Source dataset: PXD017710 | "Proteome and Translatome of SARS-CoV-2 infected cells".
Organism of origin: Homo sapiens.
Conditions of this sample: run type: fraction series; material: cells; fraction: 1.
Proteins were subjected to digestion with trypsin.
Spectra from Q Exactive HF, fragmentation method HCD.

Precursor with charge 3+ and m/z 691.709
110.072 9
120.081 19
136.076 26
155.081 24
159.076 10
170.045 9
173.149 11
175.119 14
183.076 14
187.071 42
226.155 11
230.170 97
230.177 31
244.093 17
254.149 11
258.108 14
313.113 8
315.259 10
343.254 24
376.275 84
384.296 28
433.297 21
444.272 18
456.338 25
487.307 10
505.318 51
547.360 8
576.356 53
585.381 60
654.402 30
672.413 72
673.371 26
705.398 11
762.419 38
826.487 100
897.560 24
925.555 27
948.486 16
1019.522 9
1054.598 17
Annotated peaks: 376.275: y1 | 505.318: y2 | 576.356: y3 | 705.398: y4 | 762.419: y5 | 948.486: y7 | 1019.522: y8 | 343.254: b1 | 456.338: b2 | 585.381: b3 | 672.413: b4 | 826.487: b6 | 925.555: b7 | 1054.598: b8 | 487.307: y2-H2O | 654.402: b4-H2O | 315.259: a1 | 897.560: a7 | 155.081: internal PG | 159.076: internal GE-CO | 187.071: internal GE | 244.093: internal GEG | 254.149: internal PGV | 258.108: internal EAG | 230.170: intact tag
Best match: [TMT6plex]-LLESPGVEAGEGEAEK[TMT6plex] 0.99
Modifications: a TMT 6/10/11-plex tag on the N-terminus and a TMT 6/10/11-plex tag on K16
Chemical formula: C84[13C]8H151N19[15N]2O32
Intensity explained: 78%
Backbone bonds with an ion: 13 of 15
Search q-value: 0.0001
Species: Homo sapiens
Precursor neutral mass: 2072.105 Da